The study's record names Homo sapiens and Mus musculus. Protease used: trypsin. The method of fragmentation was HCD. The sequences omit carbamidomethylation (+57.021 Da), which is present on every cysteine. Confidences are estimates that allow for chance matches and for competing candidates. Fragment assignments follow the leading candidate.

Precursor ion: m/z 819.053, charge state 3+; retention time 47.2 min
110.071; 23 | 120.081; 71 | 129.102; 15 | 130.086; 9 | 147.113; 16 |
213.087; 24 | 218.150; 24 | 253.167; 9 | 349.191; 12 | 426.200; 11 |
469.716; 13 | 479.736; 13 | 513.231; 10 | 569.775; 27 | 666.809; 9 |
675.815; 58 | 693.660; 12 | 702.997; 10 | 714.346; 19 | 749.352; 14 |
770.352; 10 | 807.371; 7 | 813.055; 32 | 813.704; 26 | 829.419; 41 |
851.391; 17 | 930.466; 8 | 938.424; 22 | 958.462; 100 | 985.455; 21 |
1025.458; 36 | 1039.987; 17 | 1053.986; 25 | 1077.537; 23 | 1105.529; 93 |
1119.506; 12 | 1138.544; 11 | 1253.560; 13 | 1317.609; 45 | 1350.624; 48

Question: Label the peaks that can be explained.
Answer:
* 147.11 = y1
* 218.15 = y2
* 349.19 = y3
* 851.39 = y7
* 426.20 = y7^2
* 938.42 = y8
* 469.72 = y8^2
* 1025.46 = y9
* 513.23 = y9^2
* 1138.54 = y10
* 569.78 = y10^2
* 1253.56 = y11
* 1350.62 = y12
* 675.82 = y12^2
* 749.35 = y13^2
* 829.42 = b7
* 958.46 = b8
* 479.74 = b8^2
* 1105.53 = b9
* 1317.61 = b11
* 985.46 = b17^2
* 1053.99 = b18^2
* 1119.51 = b19^2
* 129.10 = y1-H2O
* 130.09 = y1-NH3
* 666.81 = y12-H2O^2
* 253.17 = b2-NH3
* 930.47 = a8
* 1077.54 = a9
* 813.06 = p-H2O^3
* 213.09 = internal-PD
* 110.07 = imm H
* 120.08 = imm F

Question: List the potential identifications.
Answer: LRFPAEDEFPDLSSHNNHMAK
Estimated confidence: almost certain, 99%

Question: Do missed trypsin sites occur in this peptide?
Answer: Count: 1. Location: after R2.

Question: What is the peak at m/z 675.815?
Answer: m/z 675.815: y12^2, the last 12 residues (PDLSSHNNHMAK), charge 2+.

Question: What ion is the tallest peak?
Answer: The peak at m/z 958.462 belongs to b8, i.e. the first 8 residues (LRFPAEDE), charge 1+.